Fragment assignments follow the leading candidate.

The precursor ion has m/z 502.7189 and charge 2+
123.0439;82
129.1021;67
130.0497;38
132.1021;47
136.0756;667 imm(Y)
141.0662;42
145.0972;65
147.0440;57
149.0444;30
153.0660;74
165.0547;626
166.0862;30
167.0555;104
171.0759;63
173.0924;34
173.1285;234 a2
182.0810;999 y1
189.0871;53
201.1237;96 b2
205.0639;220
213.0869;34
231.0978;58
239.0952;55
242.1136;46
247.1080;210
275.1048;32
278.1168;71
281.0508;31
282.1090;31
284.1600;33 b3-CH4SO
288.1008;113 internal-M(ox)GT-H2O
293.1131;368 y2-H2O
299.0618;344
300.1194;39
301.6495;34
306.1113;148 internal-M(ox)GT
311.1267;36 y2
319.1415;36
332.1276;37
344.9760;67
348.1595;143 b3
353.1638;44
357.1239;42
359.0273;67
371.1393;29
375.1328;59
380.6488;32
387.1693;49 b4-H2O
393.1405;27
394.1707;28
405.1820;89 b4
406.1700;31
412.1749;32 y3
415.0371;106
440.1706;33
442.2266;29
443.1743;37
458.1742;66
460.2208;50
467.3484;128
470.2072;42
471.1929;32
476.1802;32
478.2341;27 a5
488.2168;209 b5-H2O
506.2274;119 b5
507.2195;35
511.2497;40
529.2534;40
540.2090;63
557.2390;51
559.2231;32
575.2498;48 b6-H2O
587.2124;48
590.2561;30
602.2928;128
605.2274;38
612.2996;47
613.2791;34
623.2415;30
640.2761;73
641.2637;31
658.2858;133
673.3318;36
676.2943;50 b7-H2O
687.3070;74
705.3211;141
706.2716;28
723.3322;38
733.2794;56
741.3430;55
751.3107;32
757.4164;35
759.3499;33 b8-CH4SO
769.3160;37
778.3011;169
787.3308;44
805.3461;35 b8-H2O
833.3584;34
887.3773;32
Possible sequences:
1) TVM(ox)GTSTEY (high)
Formula: C41H65N9O18S | Error: +6.4 ppm | Share of listed intensity explained: 40% | Backbone bonds with an ion: 7 of 8 | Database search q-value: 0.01 | Source protein: WD repeat- and FYVE domain-containing protein 4 (WDFY4, Q6ZS81) | Residues: 1042-1050 | Taxon: Homo sapiens | Measured neutral mass: 1003.423 Da | Residues the ladder does not order: T1-V2

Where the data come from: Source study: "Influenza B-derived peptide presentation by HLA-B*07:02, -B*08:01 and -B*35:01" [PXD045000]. Sample origin: Homo sapiens. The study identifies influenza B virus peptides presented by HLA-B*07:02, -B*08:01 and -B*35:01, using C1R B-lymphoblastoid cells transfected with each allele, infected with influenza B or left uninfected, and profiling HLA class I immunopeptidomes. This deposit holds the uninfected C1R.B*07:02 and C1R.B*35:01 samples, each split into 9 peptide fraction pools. Recorded for this sample: strain: C1R.B*35:01; material: B-lymphoblastoid cells; genotype: transfected with HLA-B*35:01; treatment: uninfected; extract: HLA class I peptides immunopurified with W6/32 antibody; fraction: pool 9. Enzyme: none (no digestion step). Instrument = Q Exactive.